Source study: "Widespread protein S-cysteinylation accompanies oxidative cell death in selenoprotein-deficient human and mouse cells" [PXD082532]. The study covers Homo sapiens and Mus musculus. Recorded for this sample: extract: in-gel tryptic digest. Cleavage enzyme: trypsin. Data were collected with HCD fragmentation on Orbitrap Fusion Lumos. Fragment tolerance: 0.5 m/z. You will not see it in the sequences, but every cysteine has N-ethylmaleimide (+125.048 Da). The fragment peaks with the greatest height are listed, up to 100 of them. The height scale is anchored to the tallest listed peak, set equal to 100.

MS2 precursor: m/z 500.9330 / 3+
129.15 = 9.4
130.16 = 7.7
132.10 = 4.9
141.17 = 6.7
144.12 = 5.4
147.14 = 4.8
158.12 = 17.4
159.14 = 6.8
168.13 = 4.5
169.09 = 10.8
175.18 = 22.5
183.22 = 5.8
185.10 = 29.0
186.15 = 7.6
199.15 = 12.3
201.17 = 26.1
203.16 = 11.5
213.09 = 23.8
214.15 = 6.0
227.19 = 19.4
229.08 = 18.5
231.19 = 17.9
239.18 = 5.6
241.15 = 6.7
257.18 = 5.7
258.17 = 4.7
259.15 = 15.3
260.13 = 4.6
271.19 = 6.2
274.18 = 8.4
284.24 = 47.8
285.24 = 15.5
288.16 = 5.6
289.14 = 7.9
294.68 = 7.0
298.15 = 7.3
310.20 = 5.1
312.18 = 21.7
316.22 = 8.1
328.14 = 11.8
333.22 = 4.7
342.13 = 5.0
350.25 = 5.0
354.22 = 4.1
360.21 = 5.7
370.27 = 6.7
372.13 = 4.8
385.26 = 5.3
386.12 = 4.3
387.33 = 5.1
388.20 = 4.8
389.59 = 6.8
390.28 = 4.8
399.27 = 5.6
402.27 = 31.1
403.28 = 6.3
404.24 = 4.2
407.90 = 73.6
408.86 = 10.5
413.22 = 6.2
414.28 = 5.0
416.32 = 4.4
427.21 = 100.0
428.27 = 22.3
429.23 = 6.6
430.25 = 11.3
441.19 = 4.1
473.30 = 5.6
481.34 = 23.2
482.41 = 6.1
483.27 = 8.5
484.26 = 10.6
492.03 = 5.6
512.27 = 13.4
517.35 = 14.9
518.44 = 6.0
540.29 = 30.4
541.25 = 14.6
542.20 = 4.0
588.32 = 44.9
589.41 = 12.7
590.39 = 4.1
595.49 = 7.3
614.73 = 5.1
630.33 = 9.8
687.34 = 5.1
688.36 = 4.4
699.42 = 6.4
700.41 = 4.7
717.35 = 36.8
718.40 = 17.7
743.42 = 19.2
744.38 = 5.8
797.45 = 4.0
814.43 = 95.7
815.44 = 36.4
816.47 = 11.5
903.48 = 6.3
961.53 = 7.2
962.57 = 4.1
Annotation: 158.12 = y1-17, 175.18 = y1, 257.18 = y2-17, 259.15 = y4^2, 274.18 = y2, 284.24 = a2, 312.18 = b2, 385.26 = y3-17, 402.27 = y3, 403.28 = y3+i, 407.90 = y7^2, 427.21 = b3, 428.27 = b3+i, 481.34 = y8^2, 512.27 = a4, 517.35 = y4, 518.44 = y4+i, 540.29 = b4, 541.25 = b4+i, 588.32 = y5, 589.41 = y5+i, 687.34 = b5, 717.35 = y6, 718.40 = y6+i, 814.43 = y7, 815.44 = y7+i, 961.53 = y8, 962.57 = y8+i
Sequence: [Delta:H(2)C(2)]-VWDLFPEADKVR
How sure: 90%
Mods: an acetaldehyde adduct on the N-terminus
Calculated mass: 1499.7773 Da
Error: -0.1 ppm
Backbone bonds with an ion: 10 of 11
Measured neutral mass: 1499.777 Da
Residues whose order the peaks leave open: V1-W2